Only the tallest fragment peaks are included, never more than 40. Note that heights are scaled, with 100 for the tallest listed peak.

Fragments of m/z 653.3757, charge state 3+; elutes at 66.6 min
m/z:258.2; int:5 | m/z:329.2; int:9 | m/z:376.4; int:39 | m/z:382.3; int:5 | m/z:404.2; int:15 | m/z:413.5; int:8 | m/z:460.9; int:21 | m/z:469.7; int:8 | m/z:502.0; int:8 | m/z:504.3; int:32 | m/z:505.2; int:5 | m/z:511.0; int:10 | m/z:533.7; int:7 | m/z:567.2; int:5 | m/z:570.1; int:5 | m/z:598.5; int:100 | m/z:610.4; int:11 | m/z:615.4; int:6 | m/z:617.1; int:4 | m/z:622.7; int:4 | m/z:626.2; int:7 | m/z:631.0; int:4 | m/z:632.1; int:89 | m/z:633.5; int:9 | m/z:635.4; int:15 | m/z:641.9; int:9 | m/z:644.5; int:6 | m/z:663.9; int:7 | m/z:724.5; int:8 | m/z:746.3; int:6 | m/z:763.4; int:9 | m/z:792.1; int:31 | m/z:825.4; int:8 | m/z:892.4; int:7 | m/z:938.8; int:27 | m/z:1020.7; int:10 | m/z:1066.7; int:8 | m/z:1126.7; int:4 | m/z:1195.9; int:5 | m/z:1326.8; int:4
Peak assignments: [(329.2, "b1+"), (376.4, "y1+"), (382.3, "y4++"), (404.2, "b5-H2O++"), (413.5, "b5++"), (460.9, "b6-H2O++"), (469.7, "b6++"), (504.3, "y2+"), (505.2, "y2+ M+1"), (511.0, "y6++"), (533.7, "b7++"), (567.2, "y7++"), (598.5, "b8++"), (615.4, "y3-NH3+"), (632.1, "y3+"), (663.9, "b9++"), (724.5, "b4+"), (746.3, "y4-NH3+"), (763.4, "y4+"), (792.1, "b11++"), (825.4, "b5+"), (892.4, "y5+"), (1020.7, "y6+"), (1066.7, "b7+"), (1195.9, "b8+"), (1326.8, "b9+")]
Best hit: [TMT6plex]-VPQK[Acetyl]TIQEMQQK[TMT6plex]
Est. probability: 0.99
Calculated monoisotopic mass: 1957.1072 Da
Matched intensity: 80%
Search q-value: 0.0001
From protein: Alpha-actinin-4 (ACTN4, O43707)
Taxon: Homo sapiens
Order taken from the database: P2-K4

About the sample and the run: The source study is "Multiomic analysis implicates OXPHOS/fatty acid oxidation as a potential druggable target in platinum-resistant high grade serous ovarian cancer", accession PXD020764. Sample organism: Homo sapiens. Conditions of this sample: material: cells; health: high grade serous ovarian cancer; extract: acetyl-lysine peptide enrichment (acetylome); multiplexed conditions: cell line pairs (platinum-sensitive and resistant), carboplatin 8 h, 24 h or vehicle, plus bridge channel. Proteolysis: trypsin. Fragmentation: CID; instrument: Orbitrap Fusion. Fragment masses are of low resolution, good to about 0.5 m/z.